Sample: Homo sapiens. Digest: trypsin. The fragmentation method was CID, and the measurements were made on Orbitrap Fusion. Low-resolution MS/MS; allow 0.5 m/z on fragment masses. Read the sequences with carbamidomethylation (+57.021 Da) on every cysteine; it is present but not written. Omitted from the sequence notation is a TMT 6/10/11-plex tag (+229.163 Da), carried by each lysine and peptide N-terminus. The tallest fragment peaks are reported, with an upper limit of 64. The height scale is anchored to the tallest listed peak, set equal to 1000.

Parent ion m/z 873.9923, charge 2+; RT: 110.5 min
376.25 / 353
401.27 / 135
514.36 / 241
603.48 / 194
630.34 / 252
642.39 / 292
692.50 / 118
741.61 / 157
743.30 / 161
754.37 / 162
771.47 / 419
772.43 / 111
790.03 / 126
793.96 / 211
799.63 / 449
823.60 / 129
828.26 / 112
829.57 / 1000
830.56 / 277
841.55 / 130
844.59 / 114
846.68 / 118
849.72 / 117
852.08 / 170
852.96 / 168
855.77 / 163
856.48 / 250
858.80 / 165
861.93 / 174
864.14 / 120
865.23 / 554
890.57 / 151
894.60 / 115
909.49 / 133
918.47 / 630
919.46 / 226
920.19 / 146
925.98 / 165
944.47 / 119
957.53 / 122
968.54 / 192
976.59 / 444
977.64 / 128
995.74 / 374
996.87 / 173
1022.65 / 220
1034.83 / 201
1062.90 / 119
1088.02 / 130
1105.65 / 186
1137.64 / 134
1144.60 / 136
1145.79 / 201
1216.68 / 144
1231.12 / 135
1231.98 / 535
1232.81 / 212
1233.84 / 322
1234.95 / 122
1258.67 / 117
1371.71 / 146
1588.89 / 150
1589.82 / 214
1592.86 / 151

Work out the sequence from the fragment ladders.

Precursor: m/z 873.9923; charge: 2+; neutral mass: 1745.970 Da.

y ladder (C-terminus first), start = water + proton (19.018):
y1 376.25: +357.23 = K(+229.16)
y3 603.48: +227.23 = a gap, perhaps A + R, or L/I + N, or Q + V
y5 829.57: +226.09 = a gap, perhaps E + P, or L/I + L/I
y6 976.59: +147.02 = F
y7 1105.65: +129.06 = E
y8 1233.84: +128.19 = Q
What is left from the last y ion to MH+: 513.14 = a gap, perhaps F + H, or H + M(+15.99), or Q + R, after taking off the terminal +229.16

b ladder as read from the N-terminus, with a proton (1.007) as the base:
b2 401.27: +400.26 = a gap, perhaps G + N, after taking off the terminal +229.16
b3 514.36: +113.09 = L/I
b4 642.39: +128.03 = Q
b5 771.47: +129.08 = E
b6 918.47: +147.00 = F
b8 1144.60: +226.13 = a gap, perhaps E + P, or L/I + L/I
b9 1258.67: +114.07 = N
b10 1371.71: +113.04 = L/I
Step from the final b ion to the whole peptide (MH+ - H2O): 357.26 = K(+229.16)

Combined: [400.26]LQEF[226.13]NLK. These steps give only the mass of each gap. Any L could be I.

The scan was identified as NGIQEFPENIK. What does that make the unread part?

Gap 400.26 -> (tmt)-NG (400.227)
Gap 226.13 -> PE (226.095)
The whole peptide comes to 1745.972 Da, against 1745.970 measured.

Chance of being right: 99%
Ion assignments: 376.25 y1, 603.48 y3, 829.57 y5, 976.59 y6, 1105.65 y7, 1233.84 y8, 401.27 b2, 514.36 b3, 642.39 b4, 771.47 b5, 918.47 b6, 1144.60 b8, 1258.67 b9, 1371.71 b10, 1216.68 y8-NH3, 754.37 b5-NH3, 890.57 a6, 865.23 prec-H2O++, 772.43 b5 M+1, 830.56 y5 M+1, 919.46 b6 M+1, 977.64 y6 M+1, 1234.95 y8 M+1